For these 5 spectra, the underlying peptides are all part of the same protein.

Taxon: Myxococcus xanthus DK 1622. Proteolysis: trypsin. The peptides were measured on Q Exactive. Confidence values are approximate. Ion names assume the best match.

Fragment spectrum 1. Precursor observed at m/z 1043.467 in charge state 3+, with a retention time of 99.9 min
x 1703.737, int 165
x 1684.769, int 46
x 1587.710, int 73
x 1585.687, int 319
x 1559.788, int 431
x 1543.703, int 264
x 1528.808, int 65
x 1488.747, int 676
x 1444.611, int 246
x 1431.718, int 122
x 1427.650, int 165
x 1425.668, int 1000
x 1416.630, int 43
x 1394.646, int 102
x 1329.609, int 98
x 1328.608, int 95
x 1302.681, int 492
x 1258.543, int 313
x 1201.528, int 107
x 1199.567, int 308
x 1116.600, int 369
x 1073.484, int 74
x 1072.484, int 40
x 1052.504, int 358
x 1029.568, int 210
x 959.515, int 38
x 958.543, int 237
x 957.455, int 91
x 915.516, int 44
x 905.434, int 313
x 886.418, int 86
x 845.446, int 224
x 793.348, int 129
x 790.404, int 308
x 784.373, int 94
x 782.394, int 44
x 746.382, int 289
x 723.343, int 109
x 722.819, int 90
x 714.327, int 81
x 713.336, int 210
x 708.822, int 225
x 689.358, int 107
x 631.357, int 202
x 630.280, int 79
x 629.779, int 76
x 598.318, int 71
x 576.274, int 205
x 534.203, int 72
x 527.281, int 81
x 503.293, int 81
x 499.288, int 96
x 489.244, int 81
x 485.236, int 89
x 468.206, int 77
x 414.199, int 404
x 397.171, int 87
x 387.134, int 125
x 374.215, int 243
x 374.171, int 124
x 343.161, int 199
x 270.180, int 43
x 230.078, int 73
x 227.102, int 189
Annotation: int PE 227.102, int PEF 374.171, y3 374.215, int C(+57.02)PE 387.134, y4 489.244, int C(+57.02)PEF 534.203, y5 576.274, b12(2+) 629.779, b12(2+)+i 630.280, y6 689.358, y12(2+) 713.336, b13(2+) 722.819, y7 790.404, y13(2+) 793.348, b8 886.418, y8 905.434, b9 957.455, y9 1052.504, b10 1072.484, y10 1199.567, b11 1201.528, b12 1258.543, y11 1328.608, y11+i 1329.609, a13 1416.630, y12 1425.668, b13 1444.611, b14 1543.703, y13 1585.687, y14 1684.769, b15 1703.737
Match: NPAGVFHYADEGWVC(+57.02)PEFFDTLSDAQR
Estimated probability: 99%
Likely also present: AINDLAGEWSALVDQSQLR, 2+, precursor 1043.53. Ions: b4 414.199, y4 503.293, b5 527.281, b6 598.318, y5 631.357, y6 746.382, y7 845.446, y9 1029.568, y10 1116.600, y11 1302.681, y12 1431.718, y13 1488.747, y14 1559.788

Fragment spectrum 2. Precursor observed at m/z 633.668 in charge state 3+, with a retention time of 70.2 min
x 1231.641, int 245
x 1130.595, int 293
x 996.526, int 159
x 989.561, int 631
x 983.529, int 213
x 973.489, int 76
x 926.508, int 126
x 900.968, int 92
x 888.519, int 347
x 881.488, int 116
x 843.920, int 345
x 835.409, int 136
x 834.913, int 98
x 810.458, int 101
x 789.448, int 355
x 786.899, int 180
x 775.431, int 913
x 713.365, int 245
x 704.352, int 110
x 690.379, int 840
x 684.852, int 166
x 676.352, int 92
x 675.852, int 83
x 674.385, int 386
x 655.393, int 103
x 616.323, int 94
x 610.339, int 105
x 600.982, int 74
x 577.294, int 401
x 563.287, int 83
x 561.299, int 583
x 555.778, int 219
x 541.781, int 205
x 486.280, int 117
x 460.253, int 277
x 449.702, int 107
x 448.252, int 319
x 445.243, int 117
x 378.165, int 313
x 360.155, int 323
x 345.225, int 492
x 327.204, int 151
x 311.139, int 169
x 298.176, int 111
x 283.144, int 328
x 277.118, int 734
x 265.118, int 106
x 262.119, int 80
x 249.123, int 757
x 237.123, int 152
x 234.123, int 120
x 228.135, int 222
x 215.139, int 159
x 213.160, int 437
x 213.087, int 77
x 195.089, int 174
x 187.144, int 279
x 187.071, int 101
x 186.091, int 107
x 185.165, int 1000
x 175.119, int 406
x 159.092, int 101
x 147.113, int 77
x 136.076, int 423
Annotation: y1 175.119, a2 185.165, int GH 195.089, b2 213.160, int LN 228.135, int NF-CO 234.123, int TF 249.123, int NF 262.119, b3 327.204, y4 448.252, b10(2+) 555.778, y5 577.294, y11(2+) 616.323, y12-H2O(2+) 675.852, y12-H2O(2+)+i 676.352, y12(2+) 684.852, y6 690.379, y13(2+) 713.365, y14(2+) 786.899, y7 789.448, y15-H2O(2+) 834.913, y15-NH3(2+) 835.409, y15(2+) 843.920, y8 926.508, b9 973.489, y9 983.529, y10 1130.595, y11 1231.641
Match: VLNFGHTFGHVLESVSR
Estimated probability: 99%

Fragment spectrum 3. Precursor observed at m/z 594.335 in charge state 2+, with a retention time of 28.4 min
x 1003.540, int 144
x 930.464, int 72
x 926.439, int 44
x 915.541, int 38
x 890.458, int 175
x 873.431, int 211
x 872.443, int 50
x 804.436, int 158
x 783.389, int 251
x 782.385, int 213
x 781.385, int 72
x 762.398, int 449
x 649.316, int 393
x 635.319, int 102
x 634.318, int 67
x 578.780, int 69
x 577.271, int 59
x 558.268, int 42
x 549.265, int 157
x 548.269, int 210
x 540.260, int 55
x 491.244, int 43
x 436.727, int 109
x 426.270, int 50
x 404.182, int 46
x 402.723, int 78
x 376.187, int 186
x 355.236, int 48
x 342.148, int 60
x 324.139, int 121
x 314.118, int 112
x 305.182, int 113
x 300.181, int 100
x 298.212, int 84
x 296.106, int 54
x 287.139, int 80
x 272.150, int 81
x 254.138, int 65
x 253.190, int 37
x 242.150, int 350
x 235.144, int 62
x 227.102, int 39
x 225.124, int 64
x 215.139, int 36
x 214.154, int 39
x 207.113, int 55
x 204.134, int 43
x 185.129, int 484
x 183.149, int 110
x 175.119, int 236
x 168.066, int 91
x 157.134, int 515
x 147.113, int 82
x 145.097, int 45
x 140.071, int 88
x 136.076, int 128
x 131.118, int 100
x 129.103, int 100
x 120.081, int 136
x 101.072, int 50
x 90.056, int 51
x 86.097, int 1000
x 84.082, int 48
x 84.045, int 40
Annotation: imm(E-H2O) 84.045, imm(K-NH3) 84.082, imm(L/I) 86.097, imm(Q) 101.072, y1-H2O 129.103, y1 147.113, a2 157.134, b2 185.129, int IQ-CO 214.154, int LT 215.139, int IQ 242.150, b3 298.212, y3 305.182, int IIQ 355.236, b4 426.270, y9-H2O(2+) 436.727, y5 491.244, y6 548.269, y7 649.316, y8 762.398, y9-H2O 872.443, y9-NH3 873.431, y9 890.458, y10 1003.540
Match: AIIQLTGGESAK
Estimated probability: 99%

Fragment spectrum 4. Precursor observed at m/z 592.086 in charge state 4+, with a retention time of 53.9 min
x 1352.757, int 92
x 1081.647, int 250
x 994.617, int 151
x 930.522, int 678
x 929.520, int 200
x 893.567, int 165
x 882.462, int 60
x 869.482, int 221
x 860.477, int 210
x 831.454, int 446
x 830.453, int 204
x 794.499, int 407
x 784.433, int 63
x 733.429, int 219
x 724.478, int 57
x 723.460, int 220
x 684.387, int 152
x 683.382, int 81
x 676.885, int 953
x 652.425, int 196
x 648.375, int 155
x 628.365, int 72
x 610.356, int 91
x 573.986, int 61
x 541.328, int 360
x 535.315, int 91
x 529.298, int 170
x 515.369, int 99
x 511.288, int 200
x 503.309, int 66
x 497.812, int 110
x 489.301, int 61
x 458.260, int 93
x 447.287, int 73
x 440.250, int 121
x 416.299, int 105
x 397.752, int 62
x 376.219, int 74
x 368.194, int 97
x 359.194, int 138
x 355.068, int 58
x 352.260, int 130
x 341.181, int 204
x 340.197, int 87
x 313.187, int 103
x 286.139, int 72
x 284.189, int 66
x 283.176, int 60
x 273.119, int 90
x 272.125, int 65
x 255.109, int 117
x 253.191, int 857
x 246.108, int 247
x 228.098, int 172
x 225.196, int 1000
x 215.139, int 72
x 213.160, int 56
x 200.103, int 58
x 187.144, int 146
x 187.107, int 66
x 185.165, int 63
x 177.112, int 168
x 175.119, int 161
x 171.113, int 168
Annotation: int VA 171.113, y1 175.119, int LV-CO 185.165, int VS 187.107, int TL-CO 187.144, int LV 213.160, int TL 215.139, b3-H2O 228.098, b3 246.108, int GDV 272.125, int GGGT 273.119, int IGD 286.139, b4-H2O 341.181, b4 359.194, y7(2+) 397.752, y3 416.299, b5-H2O 440.250, y8(2+) 447.287, b5 458.260, y9-NH3(2+) 489.301, y9(2+) 497.812, b6-H2O 511.288, y4 515.369, b6 529.298, y10(2+) 541.328, b7-H2O 610.356, b7 628.365, y12(2+) 648.375, y5 652.425, y13(2+) 676.885, y6 723.460, y14(2+) 733.429, y7 794.499, y18-H2O(2+) 860.477, y18(2+) 869.482, b11-H2O 882.462, y8 893.567, y9 994.617, y10 1081.647, y13 1352.757
Match: SGTLVAVGGGTIGDVSTVAAHVLKR
Estimated probability: 99%

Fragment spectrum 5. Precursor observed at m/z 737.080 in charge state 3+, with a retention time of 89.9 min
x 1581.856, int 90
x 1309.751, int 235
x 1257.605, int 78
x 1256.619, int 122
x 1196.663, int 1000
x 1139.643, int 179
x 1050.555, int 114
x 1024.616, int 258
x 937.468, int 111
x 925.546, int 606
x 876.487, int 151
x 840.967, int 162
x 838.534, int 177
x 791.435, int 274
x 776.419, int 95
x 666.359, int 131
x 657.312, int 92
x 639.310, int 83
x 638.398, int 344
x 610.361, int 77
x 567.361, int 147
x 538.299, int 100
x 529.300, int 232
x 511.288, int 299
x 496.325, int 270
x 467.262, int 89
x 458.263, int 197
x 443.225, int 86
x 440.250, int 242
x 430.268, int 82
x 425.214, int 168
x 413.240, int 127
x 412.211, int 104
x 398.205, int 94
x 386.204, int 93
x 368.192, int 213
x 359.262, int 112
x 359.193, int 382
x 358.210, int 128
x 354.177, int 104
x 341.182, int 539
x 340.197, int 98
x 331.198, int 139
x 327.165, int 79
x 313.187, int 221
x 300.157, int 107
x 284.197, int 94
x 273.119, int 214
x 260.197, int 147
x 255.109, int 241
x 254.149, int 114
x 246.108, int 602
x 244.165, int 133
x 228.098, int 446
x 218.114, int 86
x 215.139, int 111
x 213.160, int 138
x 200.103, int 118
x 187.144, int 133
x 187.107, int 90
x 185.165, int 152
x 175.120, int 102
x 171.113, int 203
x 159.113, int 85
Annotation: int VS-CO 159.113, int VA 171.113, int LV-CO 185.165, int VS 187.107, int TL-CO 187.144, int LV 213.160, int TL 215.139, a3 218.114, b3-H2O 228.098, b3 246.108, y2 260.197, int GGGT 273.119, int LVA 284.197, a4 331.198, b4-H2O 341.182, b4 359.193, y3 359.262, a5 430.268, b5-H2O 440.250, b5 458.263, y4 496.325, b6-H2O 511.288, b6 529.300, y5 567.361, b7-H2O 610.361, y6 638.398, y17(2+) 791.435, y18(2+) 840.967, y19(2+) 876.487, y9 925.546, y10 1024.616, y11 1139.643, y12 1196.663, y13 1309.751, y17 1581.856
Match: SGTLVAVGGGTIGDVSTVAAHVLK
Estimated probability: 99%

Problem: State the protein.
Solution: 3-dehydroquinate synthase (MXAN_3521, Q1D6K8).

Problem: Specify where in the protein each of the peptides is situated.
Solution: AIIQLTGGESAK (26-37), SGTLVAVGGGTIGDVSTVAAHVLK (55-78), SGTLVAVGGGTIGDVSTVAAHVLKR (55-79), NPAGVFHYADEGWVCPEFFDTLSDAQR (115-141), VLNFGHTFGHVLESVSR (198-214).

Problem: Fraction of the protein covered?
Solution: That is 81 of 326 residues, so 25%.